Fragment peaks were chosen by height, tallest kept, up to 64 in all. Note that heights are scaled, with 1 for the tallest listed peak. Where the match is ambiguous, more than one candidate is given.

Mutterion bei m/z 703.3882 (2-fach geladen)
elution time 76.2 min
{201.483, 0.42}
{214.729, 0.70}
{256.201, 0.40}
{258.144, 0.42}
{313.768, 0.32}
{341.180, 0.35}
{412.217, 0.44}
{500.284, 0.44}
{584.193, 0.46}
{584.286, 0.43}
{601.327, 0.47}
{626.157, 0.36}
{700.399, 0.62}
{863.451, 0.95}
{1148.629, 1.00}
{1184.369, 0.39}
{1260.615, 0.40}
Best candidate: SK[Acetyl]TALYVTPLDR (high, 90%)
PTMs: acetylation on K2; Molecular formula: C63H104N16O20; Mass error: +0.4 ppm; Bond coverage: 5 of 11; Source protein: CGG triplet repeat-binding protein 1 (CGGBP1, Q9UFW8); Protein positions: 15-26; Order taken from the database: S1-K2, T3-L5, P9-R12
Assignments: y4 = 500.284, y5 = 601.327, y6 = 700.399, y7 = 863.451, y10 = 1148.629, b2 = 258.144, b3-H2O = 341.180, b4-H2O = 412.217

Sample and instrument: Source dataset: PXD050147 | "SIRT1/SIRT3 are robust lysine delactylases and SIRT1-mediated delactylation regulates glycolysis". The sample comes from Homo sapiens. Conditions of this sample: strain: HepG2; material: cells; health: hepatoblastoma; genotype: wild type; extract: lysine acetylation peptide enrichment (pan anti-Kac). Enzyme: trypsin. Measured on Q Exactive HF (HCD).